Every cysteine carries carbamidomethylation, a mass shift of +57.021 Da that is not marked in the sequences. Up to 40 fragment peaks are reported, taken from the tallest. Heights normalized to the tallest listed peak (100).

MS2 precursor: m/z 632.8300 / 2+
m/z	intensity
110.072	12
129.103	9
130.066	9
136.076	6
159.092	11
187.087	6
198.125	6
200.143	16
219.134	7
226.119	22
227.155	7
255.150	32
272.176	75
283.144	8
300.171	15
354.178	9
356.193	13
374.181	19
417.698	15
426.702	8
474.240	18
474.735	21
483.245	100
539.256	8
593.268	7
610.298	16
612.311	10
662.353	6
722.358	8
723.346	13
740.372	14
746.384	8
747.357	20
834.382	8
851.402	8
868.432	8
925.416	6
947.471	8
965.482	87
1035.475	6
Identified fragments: y2 +SL 219.13; y3 +H 356.19; y6 +NAA 612.31; y7 +Q 740.37; y8 +Q 868.43; y9 +P 965.48; y9^2 483.25; b2 +WL 300.17; y7-H2O 722.36; y7-NH3 723.35; y8-NH3 851.40; y9-H2O 947.47; y9-H2O^2 474.24; y9-NH3^2 474.74; a2 272.18; PQ-CO internal 198.13; PQ internal 226.12; PQQ internal 354.18; PQQNA internal 539.26; PQQNAA internal 610.30; imm. H 110.07; imm. W 159.09
Potential peptides:
1) WLPQQNAAHSL (0.99)
PTMs: none; Elemental formula: C57H85N17O16; Mass error: +7.4 ppm; Protein: Serine/threonine-protein phosphatase 2A 55 kDa regulatory subunit B gamma isoform (PPP2R2C, Q9Y2T4); Location: 97-107; Taxon: Homo sapiens; Order not shown by the fragments: W1-L2, N6-A8, S10-L11

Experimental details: Derived from Homo sapiens. Peptides were fragmented with HCD.